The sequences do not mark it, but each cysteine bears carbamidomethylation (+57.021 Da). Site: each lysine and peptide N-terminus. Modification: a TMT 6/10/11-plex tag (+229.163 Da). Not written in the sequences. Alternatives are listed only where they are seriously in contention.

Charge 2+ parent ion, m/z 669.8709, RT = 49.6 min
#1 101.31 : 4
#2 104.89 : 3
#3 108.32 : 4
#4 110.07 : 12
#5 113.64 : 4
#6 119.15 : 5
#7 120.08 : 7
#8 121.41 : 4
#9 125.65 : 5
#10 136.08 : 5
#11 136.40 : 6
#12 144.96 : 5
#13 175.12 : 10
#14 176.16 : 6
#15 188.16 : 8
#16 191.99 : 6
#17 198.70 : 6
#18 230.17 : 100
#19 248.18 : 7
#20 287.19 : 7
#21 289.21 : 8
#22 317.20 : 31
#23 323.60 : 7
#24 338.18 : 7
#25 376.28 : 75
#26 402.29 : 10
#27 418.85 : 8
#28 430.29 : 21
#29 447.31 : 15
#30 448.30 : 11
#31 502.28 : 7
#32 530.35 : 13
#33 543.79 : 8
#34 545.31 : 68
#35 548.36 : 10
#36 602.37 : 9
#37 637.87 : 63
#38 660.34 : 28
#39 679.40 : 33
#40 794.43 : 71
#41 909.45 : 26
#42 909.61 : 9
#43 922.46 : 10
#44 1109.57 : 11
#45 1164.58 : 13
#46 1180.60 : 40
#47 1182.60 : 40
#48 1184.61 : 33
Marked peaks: 376.28 [y1 +K], 447.31 [y2 +A], 548.36 [y3 +T], 679.40 [y4 +M], 794.43 [y5 +D], 909.45 [y6 +N(+0.98)], 317.20 [b1 +S], 430.29 [b2 +L], 545.31 [b3 +N(+0.98)], 660.34 [b4 +D], 530.35 [y3-H2O], 289.21 [a1], 402.29 [a2], 230.17 [cleaved tag]
Leading candidate: SLN(+0.98)DMTAK
Estimated probability: 99%
PTMs: deamidation on N3 | Molecular formula: C51[13C]8H101N11[15N]2O19S | Monoisotopic mass: 1337.7266 Da | Precursor error: +0.4 ppm | Backbone bonds with an ion: 7 of 7 | Protein: ATP synthase peripheral stalk subunit OSCP, mitochondrial (ATP5PO, A0ABI7YNG7) | Protein positions: 91-98 | Protein's organism: Felis catus | Observed mass: 1337.727 Da | Stretches of unproven order: none

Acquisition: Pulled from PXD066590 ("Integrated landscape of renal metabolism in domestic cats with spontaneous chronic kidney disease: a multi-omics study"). Derived from Felis catus. Sample conditions: material: kidney cortex. Cleavage enzyme: trypsin. Source instrument: Orbitrap Fusion Lumos.